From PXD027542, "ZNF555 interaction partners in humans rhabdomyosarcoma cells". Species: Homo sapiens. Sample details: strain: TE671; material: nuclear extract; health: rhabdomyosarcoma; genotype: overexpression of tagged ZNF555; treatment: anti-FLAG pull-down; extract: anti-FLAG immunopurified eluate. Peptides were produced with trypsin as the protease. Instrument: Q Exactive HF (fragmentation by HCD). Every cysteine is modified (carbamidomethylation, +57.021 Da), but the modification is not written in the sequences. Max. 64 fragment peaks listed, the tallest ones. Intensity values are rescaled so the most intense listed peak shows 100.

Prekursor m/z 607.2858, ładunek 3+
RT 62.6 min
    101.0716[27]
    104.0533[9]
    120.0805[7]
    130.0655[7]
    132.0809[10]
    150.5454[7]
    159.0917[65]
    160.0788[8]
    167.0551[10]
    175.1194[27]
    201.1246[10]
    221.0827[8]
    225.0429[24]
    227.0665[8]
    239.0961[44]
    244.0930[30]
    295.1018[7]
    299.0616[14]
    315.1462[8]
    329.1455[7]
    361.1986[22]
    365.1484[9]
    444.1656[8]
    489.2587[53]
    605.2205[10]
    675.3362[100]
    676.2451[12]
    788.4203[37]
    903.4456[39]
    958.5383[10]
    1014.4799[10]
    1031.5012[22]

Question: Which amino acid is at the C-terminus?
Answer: It is arginine (R).

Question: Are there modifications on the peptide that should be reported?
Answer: Modifications to report: none.

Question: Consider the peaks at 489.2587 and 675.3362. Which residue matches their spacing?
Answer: The spacing of 186.0775 matches tryptophan (W), whose residue mass is 186.0793.

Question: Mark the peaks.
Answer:
101.07	Imm-Q
104.05	Imm-M
159.09	Imm-W
175.12	y1+
244.09	int. DQ
315.15	int. WQ
329.15	int. QEA
361.20	y2+
489.26	y3+
605.22	b5+
675.34	y4+
788.42	y5+
903.45	y6+
1014.48	y7-NH3+
1031.50	y7+

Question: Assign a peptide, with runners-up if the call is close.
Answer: MTDQEAIQDLWQWR
Match probability: 99%

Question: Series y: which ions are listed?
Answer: y1, y2, y3, y4, y5, y6 and y7.